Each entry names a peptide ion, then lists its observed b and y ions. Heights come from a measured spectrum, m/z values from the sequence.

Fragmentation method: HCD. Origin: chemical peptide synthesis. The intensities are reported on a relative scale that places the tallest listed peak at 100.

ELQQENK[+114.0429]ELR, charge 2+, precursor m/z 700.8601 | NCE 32
175.119 [27] = y1
243.134 [8] = b2
288.203 [35] = y2
371.193 [11] = b3
387.217 [2] = y5^2+
417.246 [32] = y3
499.251 [3] = b4
515.767 [2] = y7^2+
579.797 [7] = y8^2+
628.294 [2] = b5
636.339 [3] = y9^2+
659.383 [22] = y4
742.337 [1] = b6
773.426 [57] = y5
902.469 [78] = y6
984.474 [2] = b7
1030.528 [100] = y7
1158.586 [33] = y8

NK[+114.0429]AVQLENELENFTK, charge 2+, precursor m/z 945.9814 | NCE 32
147.113 [17] = y1
248.160 [20] = y2
357.188 [100] = b2
395.229 [18] = y3
428.225 [95] = b3
509.272 [59] = y4
527.294 [44] = b4
638.314 [56] = y5
655.352 [12] = b5
751.398 [45] = y6
768.436 [14] = b6
880.441 [24] = y7
888.960 [14] = y14^2+
897.479 [12] = b7
994.484 [38] = y8
1123.527 [70] = y9
1236.611 [76] = y10
1364.669 [77] = y11
1463.738 [68] = y12
1534.775 [66] = y13

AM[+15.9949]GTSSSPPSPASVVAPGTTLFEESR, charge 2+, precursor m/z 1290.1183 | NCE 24
175.119 [2] = y1
262.151 [5] = y2
391.194 [5] = y3
520.236 [5] = y4
638.245 [9] = b7
667.305 [7] = y5
780.389 [2] = y6
881.436 [5] = y7
919.383 [11] = b10
971.499 [100] = y19^2+
1015.015 [7] = y20^2+
1039.505 [2] = y9
1087.472 [5] = b12
1102.047 [2] = y22^2+
1136.558 [89] = y10
1174.505 [2] = b13
1181.082 [5] = y24^2+
1207.595 [41] = y11
1273.573 [7] = b14
1306.664 [18] = y12
1372.641 [18] = b15
1405.732 [5] = y13
1443.678 [32] = b16
1492.764 [7] = y14
1660.854 [14] = y16
1844.939 [5] = y18
1941.992 [16] = y19

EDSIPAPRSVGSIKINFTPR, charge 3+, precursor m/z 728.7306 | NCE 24
332.109 [17] = b3
445.193 [4] = b4
634.331 [8] = y5
747.415 [12] = y6
870.499 [100] = y16^2+
970.557 [4] = y18^2+

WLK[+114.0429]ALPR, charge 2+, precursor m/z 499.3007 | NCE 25
175.119 [4] = y1
272.172 [79] = y2
300.171 [23] = b2
349.719 [19] = y5^2+
385.256 [18] = y3
406.261 [17] = y6^2+
456.293 [63] = y4
542.309 [27] = b3
613.346 [6] = b4
698.431 [100] = y5
726.430 [15] = b5
811.515 [26] = y6

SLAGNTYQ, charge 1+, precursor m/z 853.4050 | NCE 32
147.076 [72] = y1
201.123 [59] = b2
272.160 [26] = b3
310.140 [100] = y2
329.182 [20] = b4
411.187 [12] = y3
443.225 [23] = b5
544.273 [50] = b6
653.289 [11] = y6

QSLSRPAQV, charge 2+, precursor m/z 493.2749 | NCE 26
118.086 [61] = y1
216.098 [36] = b2
246.145 [26] = y2
329.182 [16] = b3
370.706 [25] = b7^2+
414.235 [43] = y4
570.336 [26] = y5
572.315 [15] = b5
657.368 [100] = y6
740.405 [33] = b7
857.484 [74] = y8
868.464 [36] = b8

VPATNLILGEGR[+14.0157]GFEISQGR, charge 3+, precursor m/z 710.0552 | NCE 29
197.128 [17] = b2
268.166 [8] = b3
369.213 [5] = b4
483.256 [5] = b5
560.315 [5] = y5
560.797 [22] = y10^2+
596.340 [7] = b6
625.318 [5] = y11^2+
653.829 [46] = y12^2+
709.424 [5] = b7
766.913 [80] = y14^2+
823.455 [27] = y15^2+
880.476 [44] = y16^2+
893.448 [3] = y8
931.000 [78] = y17^2+
966.518 [100] = y18^2+
1015.045 [37] = y19^2+

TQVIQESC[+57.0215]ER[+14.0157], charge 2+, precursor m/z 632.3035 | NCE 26
189.135 [3] = y1
230.114 [100] = b2
318.177 [2] = y2
329.182 [68] = b3
411.674 [3] = y6^2+
442.266 [14] = b4
468.216 [3] = y7^2+
478.208 [5] = y3
517.750 [3] = y8^2+
565.240 [22] = y4
570.325 [4] = b5
581.780 [3] = y9^2+
694.282 [31] = y5
699.367 [3] = b6
822.341 [71] = y6
935.425 [79] = y7
1034.494 [70] = y8

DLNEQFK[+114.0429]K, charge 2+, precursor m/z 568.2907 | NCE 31
147.113 [7] = y1
229.118 [69] = b2
343.161 [30] = b3
389.251 [63] = y2
397.214 [10] = y5^2+
454.235 [13] = y6^2+
472.204 [19] = b4
510.777 [3] = y7^2+
536.319 [87] = y3
600.262 [4] = b5
664.378 [47] = y4
747.331 [4] = b6
793.420 [72] = y5
907.463 [100] = y6

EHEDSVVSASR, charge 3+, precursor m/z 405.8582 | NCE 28
175.119 [7] = y1
210.614 [3] = y4^2+
260.148 [5] = y5^2+
262.151 [8] = y2
267.109 [11] = b2
333.188 [16] = y3
396.151 [6] = b3
420.220 [100] = y4
511.178 [5] = b4
519.289 [39] = y5
598.210 [24] = b5
697.279 [26] = b6
796.347 [2] = b7